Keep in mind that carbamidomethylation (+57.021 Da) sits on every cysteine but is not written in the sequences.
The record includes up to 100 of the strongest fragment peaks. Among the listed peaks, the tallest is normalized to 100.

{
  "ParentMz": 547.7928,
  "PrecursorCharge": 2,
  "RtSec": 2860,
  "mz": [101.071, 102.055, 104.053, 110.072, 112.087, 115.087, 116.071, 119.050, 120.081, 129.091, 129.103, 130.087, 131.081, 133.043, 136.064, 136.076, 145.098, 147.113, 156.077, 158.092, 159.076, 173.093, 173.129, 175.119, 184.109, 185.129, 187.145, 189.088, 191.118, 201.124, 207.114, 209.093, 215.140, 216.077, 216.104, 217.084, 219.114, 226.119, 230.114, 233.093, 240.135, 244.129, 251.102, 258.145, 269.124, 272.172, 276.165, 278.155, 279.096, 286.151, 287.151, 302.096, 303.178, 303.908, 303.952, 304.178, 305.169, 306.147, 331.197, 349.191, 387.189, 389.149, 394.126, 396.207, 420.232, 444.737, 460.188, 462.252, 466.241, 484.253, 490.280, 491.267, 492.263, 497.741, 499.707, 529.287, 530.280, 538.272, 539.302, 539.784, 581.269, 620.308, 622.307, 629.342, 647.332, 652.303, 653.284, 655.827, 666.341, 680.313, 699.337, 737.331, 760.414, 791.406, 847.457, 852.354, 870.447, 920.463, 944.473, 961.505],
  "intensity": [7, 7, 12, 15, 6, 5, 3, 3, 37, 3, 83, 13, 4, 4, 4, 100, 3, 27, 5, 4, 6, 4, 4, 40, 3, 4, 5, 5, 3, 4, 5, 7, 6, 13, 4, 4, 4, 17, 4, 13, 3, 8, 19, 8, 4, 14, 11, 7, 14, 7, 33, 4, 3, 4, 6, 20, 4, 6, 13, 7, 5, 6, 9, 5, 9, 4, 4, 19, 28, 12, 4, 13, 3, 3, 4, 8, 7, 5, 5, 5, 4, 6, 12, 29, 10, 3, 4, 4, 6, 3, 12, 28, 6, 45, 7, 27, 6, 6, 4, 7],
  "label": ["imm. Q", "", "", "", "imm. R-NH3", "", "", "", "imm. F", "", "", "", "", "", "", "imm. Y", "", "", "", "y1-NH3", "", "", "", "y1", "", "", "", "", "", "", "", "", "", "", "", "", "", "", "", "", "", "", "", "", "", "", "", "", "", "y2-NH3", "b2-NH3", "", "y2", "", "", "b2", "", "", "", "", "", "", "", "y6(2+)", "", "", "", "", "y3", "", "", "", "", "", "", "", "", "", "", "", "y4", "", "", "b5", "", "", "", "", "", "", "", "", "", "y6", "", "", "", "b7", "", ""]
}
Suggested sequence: FRPLDYQR
Probability correct: 0.98
Modified residues: none; Molecular formula: C50H75N15O13; Theoretical neutral mass: 1093.5669 Da; Mass error: +3.8 ppm; Share of listed intensity explained: 35%; Protein's organism: Mus musculus; Observed mass: 1093.571 Da; Stretches of unproven order: F1-R2, P3-L4

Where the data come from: Organism of origin: Mus musculus. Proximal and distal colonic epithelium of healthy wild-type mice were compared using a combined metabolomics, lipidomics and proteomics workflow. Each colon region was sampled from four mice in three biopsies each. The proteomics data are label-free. Enzyme: trypsin. Recorded with HCD fragmentation (instrument: Q Exactive HF-X).